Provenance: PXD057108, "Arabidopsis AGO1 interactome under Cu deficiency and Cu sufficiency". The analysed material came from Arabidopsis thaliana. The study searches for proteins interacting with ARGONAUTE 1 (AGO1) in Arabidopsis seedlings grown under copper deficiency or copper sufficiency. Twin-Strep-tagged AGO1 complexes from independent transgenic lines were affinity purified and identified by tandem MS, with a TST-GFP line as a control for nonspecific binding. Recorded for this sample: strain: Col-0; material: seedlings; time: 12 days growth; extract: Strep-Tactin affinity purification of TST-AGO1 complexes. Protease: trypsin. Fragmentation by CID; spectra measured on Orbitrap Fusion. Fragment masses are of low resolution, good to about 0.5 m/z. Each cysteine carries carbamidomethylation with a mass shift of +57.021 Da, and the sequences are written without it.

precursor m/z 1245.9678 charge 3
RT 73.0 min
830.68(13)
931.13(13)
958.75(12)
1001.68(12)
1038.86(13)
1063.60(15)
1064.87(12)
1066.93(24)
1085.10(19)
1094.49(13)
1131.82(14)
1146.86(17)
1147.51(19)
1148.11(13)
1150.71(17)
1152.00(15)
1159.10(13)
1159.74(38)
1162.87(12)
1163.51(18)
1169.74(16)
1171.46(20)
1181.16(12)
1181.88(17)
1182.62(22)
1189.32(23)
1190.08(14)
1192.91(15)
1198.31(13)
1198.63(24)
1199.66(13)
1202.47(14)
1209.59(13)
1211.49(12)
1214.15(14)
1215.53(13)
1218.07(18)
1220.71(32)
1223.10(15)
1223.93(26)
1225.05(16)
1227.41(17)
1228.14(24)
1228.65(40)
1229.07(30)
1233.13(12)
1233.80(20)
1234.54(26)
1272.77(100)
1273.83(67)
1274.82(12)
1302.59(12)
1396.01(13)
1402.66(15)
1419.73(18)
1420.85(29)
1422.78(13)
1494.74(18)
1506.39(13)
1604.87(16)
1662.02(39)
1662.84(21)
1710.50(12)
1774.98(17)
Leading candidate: EKDQVKEGQILCYIEQLGGQFPIESDVTGEVVK (toss-up, 60%); else another sequence or form (toss-up, 40%)
Neutral mass: 3734.882 Da
Fragment matches: 1272.77: y12, 1419.73: y13, 1604.87: y15, 1662.02: y16, 1774.98: y17, 1234.54: y22++, 1066.93: b18++, 1159.10: b20++, 1273.83: y12 13C, 1662.84: y16 13C